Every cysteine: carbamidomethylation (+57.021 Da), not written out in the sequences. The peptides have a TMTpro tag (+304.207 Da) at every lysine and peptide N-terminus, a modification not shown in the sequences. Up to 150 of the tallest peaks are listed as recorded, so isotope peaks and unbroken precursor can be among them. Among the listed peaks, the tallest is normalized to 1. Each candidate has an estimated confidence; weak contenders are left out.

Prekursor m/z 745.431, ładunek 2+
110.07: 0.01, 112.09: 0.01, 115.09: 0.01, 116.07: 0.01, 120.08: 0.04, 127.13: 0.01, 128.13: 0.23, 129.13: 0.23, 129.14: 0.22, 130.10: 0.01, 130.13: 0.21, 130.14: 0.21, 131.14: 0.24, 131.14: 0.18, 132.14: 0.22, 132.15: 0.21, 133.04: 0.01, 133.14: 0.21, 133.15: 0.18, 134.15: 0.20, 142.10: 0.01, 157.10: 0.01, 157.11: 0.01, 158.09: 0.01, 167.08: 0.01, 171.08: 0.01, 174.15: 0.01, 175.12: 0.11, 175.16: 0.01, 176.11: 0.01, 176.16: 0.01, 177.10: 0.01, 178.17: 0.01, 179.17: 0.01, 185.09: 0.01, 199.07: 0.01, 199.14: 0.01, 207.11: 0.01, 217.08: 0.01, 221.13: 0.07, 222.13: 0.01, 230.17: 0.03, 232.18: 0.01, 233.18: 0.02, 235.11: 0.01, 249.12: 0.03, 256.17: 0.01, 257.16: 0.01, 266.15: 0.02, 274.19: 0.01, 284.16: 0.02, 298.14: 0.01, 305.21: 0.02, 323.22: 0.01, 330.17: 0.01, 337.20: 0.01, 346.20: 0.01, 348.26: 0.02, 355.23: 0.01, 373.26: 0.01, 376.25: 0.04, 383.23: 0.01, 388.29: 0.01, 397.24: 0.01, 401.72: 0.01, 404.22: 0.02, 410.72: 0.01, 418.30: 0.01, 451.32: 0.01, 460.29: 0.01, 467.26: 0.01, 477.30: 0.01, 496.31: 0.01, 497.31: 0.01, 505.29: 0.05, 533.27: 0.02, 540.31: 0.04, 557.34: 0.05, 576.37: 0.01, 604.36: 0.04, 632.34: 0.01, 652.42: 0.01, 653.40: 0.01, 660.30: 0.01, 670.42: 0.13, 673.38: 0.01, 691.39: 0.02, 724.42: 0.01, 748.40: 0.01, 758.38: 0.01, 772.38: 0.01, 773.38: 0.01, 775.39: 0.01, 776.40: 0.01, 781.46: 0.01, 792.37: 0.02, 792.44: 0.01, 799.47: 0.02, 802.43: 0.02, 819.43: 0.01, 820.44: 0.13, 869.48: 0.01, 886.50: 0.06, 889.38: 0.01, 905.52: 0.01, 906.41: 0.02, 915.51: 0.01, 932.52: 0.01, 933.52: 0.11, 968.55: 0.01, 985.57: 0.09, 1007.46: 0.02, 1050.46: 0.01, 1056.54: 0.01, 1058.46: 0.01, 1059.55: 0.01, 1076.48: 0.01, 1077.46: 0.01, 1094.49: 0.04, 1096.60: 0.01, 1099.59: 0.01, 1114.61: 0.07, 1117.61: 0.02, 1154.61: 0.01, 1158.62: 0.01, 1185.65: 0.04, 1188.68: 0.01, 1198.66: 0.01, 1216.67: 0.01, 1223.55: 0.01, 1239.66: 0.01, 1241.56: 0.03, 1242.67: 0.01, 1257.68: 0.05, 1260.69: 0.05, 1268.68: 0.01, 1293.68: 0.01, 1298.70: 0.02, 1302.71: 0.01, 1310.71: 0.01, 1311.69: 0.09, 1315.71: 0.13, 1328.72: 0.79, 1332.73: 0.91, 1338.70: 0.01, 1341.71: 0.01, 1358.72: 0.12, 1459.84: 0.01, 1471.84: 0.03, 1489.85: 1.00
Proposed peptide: AEVSELPSVVR (99%)
Chemical formula: C59[13C]7H113N15[15N]2O21
Intensity explained: 62%
Neutral mass: 1488.847 Da
What each peak is: 112.09 is imm R-NH3; 127.13 is tag reporter; 128.13 is tag reporter; 129.13 is tag reporter; 129.14 is tag reporter; 130.13 is tag reporter; 130.14 is tag reporter; 131.14 is tag reporter; 131.14 is tag reporter; 132.14 is tag reporter; 132.15 is tag reporter; 133.14 is tag reporter; 133.15 is tag reporter; 134.15 is tag reporter; 157.11 is y1-H2O; 158.09 is y1-NH3; 175.12 is y1; 257.16 is y2-NH3; 266.15 is int PSV-H2O; 274.19 is y2; 284.16 is int PSV; 305.21 is intact tag; 330.17 is int SEL; 348.26 is a1; 373.26 is y3; 376.25 is b1; 383.23 is int PSVV; 397.24 is int LPSV; 460.29 is y4; 477.30 is a2; 505.29 is b2; 540.31 is y5-NH3; 557.34 is y5; 576.37 is a3; 604.36 is b3; 652.42 is y6-H2O; 653.40 is y6-NH3; 670.42 is y6; 673.38 is b4-H2O; 691.39 is b4; 781.46 is y7-H2O; 792.44 is a5; 799.47 is y7; 802.43 is b5-H2O; 820.44 is b5; 869.48 is y8-NH3; 886.50 is y8; 905.52 is a6; 915.51 is b6-H2O; 933.52 is b6; 968.55 is y9-NH3; 985.57 is y9; 1096.60 is y10-H2O; 1099.59 is b8-H2O; 1114.61 is y10; 1117.61 is b8; 1188.68 is a9; 1198.66 is b9-H2O; 1216.67 is b9; 1489.85 is precursor

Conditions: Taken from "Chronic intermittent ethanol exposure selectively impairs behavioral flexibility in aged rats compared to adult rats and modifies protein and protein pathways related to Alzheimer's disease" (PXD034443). The biological material was derived from Rattus norvegicus. Sample details: material: hippocampus; time: aged (70 weeks old at start); tmt mix: ethanol gavage and water gavage rats; fraction: 19. The enzyme used for digestion was trypsin. MS instrument: Q Exactive HF.